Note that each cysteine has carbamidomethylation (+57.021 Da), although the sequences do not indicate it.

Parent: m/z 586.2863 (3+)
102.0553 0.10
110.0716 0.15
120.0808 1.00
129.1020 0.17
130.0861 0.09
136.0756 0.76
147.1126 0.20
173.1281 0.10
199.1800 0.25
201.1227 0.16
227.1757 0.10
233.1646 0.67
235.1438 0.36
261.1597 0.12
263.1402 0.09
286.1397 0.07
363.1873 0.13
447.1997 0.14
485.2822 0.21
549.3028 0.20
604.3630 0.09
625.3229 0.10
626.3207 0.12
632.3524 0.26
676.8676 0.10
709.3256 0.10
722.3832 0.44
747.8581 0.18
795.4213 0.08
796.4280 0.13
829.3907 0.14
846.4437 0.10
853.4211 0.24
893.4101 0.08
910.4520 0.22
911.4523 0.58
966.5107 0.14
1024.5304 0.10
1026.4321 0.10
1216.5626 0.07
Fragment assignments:
- y5, 625.3229
- y6 +P, 722.3832
- y7 +M, 853.4211
- y8 +L, 966.5107
- y12(2+), 747.8581
- y13(2+) +Y, 829.3907
- b2 +VY, 263.1402
- b10-NH3, 1216.5626
- a2, 235.1438
- immonium H, 110.0716
- immonium Y, 136.0756
Candidate sequences:
1) VYNYNHLMPTRYSV (0.90)
Modified residues: none
Monoisotopic mass: 1755.8403 Da
Mass error: -1.8 ppm
Bonds covered: 6 of 13
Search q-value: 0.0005
From protein: Large ribosomal subunit protein eL27 (RPL27, P61353)
Species: Homo sapiens
Measured neutral mass: 1755.837 Da

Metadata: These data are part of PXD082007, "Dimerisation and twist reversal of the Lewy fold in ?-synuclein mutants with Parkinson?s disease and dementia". Origin (species): Homo sapiens. Conditions of this sample: material: brain; extract: sarkosyl-insoluble fraction; method: label-free LC-MS/MS, Q Exactive Plus. Proteins were proteolysed with trypsin. Note that fragmentation was by HCD.